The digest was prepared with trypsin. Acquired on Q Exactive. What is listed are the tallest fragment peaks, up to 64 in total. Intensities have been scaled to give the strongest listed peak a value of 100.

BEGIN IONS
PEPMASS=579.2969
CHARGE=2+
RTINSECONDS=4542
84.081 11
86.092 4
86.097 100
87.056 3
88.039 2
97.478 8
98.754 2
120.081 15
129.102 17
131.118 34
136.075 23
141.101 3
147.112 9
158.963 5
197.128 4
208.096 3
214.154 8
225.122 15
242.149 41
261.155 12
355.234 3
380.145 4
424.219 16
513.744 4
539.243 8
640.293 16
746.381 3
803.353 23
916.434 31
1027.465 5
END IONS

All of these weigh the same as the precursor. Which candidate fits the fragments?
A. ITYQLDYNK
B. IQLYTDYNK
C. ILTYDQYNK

B, namely IQLYTDYNK. Per candidate, the matched b and y ions number 4 for A, 9 for B and 3 for C.

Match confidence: very strong, 99%
Ion assignments: immonium K-NH3 (84.08), immonium L/I (86.10), immonium N (87.06), immonium D (88.04), y1-H2O+ (129.10), immonium Y (136.08), y1+ (147.11), a2+ (214.15), b2-NH3+ (225.12), b2+ (242.15), y2+ (261.16), b3+ (355.23), int YTD (380.15), y3+ (424.22), y8-H2O++ (513.74), y4+ (539.24), y5+ (640.29), y6+ (803.35), y7+ (916.43), y8-NH3+ (1027.47)